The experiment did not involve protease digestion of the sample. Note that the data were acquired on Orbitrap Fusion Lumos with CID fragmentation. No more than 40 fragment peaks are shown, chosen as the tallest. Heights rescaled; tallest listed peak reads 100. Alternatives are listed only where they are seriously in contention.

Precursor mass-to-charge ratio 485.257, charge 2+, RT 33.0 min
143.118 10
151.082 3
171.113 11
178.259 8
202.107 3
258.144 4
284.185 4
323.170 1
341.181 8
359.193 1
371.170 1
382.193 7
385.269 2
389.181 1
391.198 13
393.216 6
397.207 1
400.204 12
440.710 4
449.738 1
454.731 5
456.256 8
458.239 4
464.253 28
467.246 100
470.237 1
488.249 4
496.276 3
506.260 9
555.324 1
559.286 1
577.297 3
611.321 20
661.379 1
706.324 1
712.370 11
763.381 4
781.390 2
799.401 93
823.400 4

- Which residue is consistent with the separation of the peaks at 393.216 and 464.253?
  The residue matching the gap of 71.037 is alanine (A), residue mass 71.037.

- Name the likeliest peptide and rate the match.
  AVSTFAM(ox)VK
Confidence: high, 99%
Other contenders: none in contention

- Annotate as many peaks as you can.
  m/z 393.216: y3
m/z 464.253: y4
m/z 611.321: y5
m/z 712.370: y6
m/z 799.401: y7
m/z 400.204: y7^2+
m/z 449.738: y8^2+
m/z 171.113: b2
m/z 258.144: b3
m/z 359.193: b4
m/z 506.260: b5
m/z 577.297: b6
m/z 823.400: b8
m/z 781.390: y7-H2O
m/z 391.198: y7-H2O^2+
m/z 341.181: b4-H2O
m/z 488.249: b5-H2O
m/z 559.286: b6-H2O
m/z 706.324: b7-H2O
m/z 143.118: a2

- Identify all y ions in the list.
  y3, y4, y5, y6, y7 and y8.

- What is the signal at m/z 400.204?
  The signal at m/z 400.204 is annotated y7^2+: the last 7 residues (STFAMVK), charge 2+.

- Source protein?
  7-dehydrocholesterol reductase (DHCR7, Q9UBM7), residues 190 to 198.